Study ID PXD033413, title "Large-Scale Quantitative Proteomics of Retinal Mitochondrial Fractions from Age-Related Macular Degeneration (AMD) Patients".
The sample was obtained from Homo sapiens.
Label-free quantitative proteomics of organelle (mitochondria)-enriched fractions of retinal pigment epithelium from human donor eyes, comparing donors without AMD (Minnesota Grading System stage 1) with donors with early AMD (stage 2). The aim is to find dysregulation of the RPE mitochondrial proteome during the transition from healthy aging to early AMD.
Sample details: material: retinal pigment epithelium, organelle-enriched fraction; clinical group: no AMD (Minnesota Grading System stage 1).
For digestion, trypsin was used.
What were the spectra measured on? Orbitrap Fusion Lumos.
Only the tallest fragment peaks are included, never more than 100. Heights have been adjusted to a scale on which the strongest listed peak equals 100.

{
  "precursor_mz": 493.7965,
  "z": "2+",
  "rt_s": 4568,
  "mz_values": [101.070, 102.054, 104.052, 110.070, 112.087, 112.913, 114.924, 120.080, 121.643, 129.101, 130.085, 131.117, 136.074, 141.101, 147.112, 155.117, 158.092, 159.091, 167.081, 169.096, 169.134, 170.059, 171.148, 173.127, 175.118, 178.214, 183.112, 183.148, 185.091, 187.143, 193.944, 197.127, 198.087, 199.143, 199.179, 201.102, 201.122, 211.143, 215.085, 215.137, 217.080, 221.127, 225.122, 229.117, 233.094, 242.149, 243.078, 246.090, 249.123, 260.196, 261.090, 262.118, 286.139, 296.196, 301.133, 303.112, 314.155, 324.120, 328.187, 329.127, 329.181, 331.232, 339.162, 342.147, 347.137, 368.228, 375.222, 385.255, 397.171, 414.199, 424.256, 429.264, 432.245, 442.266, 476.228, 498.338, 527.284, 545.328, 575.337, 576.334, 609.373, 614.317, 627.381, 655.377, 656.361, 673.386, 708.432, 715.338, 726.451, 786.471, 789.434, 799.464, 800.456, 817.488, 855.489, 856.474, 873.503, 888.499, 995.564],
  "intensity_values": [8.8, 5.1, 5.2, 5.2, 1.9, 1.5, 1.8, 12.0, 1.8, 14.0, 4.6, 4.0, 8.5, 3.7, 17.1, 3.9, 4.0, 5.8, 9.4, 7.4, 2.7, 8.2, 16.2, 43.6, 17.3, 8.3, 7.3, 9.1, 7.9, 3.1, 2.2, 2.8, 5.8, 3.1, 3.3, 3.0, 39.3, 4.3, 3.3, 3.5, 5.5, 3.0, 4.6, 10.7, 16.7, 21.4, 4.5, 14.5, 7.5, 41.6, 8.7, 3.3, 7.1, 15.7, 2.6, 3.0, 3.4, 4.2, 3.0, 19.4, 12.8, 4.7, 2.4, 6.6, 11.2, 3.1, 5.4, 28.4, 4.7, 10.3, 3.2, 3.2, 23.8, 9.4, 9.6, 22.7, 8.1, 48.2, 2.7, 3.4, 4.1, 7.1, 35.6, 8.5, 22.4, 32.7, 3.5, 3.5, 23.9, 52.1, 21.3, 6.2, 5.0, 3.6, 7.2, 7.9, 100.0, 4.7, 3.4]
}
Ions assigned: y8 873.503 | y7 786.471 | y5 545.328 | a2 173.127 | y2 260.196 | b2 201.122 | y6 673.386 | y4 432.245 | y6-NH3 656.361 | int(LQ) 242.149 | y1 147.112 | b3-H2O 296.196 | y1-H2O 129.101 | int(SLQ) 329.181 | int(DI) 229.117 | int(QIGD) 414.199 | b4 442.266 | immonium Q 101.070 | y6-H2O 655.377 | y8-NH3 856.474 | b2-H2O 183.112 | y8-H2O 855.489 | int(IGD) 286.139 | y3 375.222 | y1-NH3 130.085 | b4-H2O 424.256 | y6-H2O^2+ 328.187
Ranking:
#1 ISLQIGDIK (99%)
Mods: none | Chemical formula: C44H79N11O14 | Precursor mass error: -2.4 ppm | Matched intensity: 53% | Bond coverage: 8 of 8 | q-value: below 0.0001 | Residues the ladder does not order: none